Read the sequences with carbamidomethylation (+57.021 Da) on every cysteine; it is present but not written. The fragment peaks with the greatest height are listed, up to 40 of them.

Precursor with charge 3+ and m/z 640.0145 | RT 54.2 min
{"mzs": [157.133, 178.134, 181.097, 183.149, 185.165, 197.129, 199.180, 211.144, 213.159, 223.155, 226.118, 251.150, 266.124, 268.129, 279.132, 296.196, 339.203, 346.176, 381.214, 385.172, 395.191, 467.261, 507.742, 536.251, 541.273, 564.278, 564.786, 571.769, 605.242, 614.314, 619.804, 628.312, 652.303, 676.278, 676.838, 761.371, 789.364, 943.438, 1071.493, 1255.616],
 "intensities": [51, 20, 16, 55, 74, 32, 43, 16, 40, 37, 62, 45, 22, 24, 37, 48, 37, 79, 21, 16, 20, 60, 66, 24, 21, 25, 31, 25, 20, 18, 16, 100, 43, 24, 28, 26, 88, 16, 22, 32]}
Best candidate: LASDHQHPQLQPIHILA
Certainty: 75%
Observed mass: 1917.022 Da
Fragment assignments: 652.303 is b(6) | 789.364 is b(7) +H | 507.742 is b(9)++ +PQ | 564.278 is b(10)++ +L | 1255.616 is b(11) +Q | 628.312 is b(11)++ | 676.838 is b(12)++ +P | 619.804 is b(11)-NH3++ | 157.133 is a(2) | 761.371 is a(7) | 339.203 is internal-PQL | 467.261 is internal-PQLQ

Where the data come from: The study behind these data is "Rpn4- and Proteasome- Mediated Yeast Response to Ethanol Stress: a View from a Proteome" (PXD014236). The sample originates from Saccharomyces cerevisiae. Cells lysed by sonication in ProteaseMAX, reduced, alkylated, trypsin digested, desalted on Oasis HLB. Nano LC C18 (120 min gradient) on Q Exactive HF, DDA top 15. Conditions of this sample: medium: YPD. The proteins were cleaved with trypsin. Which instrument? Q Exactive HF.